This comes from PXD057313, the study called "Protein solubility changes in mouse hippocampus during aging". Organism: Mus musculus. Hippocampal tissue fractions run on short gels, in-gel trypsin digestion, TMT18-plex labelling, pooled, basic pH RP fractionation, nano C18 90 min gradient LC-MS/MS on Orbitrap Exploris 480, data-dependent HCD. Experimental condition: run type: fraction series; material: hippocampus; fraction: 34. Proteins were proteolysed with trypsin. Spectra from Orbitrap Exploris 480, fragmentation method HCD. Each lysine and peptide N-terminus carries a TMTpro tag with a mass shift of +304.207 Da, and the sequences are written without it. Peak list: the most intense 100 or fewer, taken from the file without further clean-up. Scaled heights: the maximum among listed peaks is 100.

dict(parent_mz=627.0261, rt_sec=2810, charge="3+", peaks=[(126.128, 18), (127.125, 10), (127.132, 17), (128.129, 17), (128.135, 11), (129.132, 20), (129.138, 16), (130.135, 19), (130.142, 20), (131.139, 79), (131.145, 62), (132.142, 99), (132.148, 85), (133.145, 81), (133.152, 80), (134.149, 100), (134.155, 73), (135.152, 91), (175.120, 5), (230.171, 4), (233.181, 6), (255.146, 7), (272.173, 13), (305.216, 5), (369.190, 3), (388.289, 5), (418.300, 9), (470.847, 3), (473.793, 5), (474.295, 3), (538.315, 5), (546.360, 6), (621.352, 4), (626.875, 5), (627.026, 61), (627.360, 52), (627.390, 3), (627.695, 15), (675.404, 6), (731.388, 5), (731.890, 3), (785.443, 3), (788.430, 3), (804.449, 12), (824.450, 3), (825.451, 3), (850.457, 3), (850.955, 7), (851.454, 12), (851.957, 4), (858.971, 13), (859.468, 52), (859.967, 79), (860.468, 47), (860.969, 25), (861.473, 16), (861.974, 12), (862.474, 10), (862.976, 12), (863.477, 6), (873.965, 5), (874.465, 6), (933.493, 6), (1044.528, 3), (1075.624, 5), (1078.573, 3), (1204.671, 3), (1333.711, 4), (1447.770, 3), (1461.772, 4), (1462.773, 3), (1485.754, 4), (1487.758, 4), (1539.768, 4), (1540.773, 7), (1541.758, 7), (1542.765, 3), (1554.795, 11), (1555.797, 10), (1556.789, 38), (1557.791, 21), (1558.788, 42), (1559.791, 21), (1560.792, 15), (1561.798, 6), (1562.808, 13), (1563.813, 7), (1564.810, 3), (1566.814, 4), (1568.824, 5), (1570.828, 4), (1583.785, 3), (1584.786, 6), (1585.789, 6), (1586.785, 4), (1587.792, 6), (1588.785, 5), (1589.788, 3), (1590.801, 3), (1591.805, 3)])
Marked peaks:
ion	m/z
y1 +R	175.120
y2 +P	272.173
y5 2+ +QKN	473.793
y6 +E	1075.624
y6 2+	538.315
y7 +E	1204.671
y8 +E	1333.711
y9 +Q	1461.772
y9 2+	731.388
b1 +L	418.300
b2 +Q	546.360
b3 +E	675.404
b4 +E	804.449
b5 +E	933.493
y2-NH3	255.146
y3-NH3	369.190
b6-NH3	1044.528
precursor-NH3 3+	621.352
precursor 3+	627.026
cleaved tag	305.216
tag reporter	126.128
tag reporter	127.125
tag reporter	127.132
tag reporter	128.129
tag reporter	128.135
tag reporter	129.132
tag reporter	129.138
tag reporter	130.135
tag reporter	130.142
tag reporter	131.139
tag reporter	131.145
tag reporter	132.142
tag reporter	132.148
tag reporter	133.145
tag reporter	133.152
tag reporter	134.149
tag reporter	134.155
tag reporter	135.152
y5 2+ M+1	474.295
precursor 3+ M+1	627.360
precursor 3+ M+2	627.695
y9 2+ M+1	731.890
y9 M+1	1462.773
Likeliest peptide: LQEEEQKNPR
P(correct): 99%
Modified residues: only the fixed ones
Molecular formula: C68[13C]14H137N19[15N]4O26
Precursor error: +5.8 ppm
Backbone bonds with an ion: 7 of 9
Source protein: Vang-like protein 2 (Vangl2, Q91ZD4)
Residues: 373-382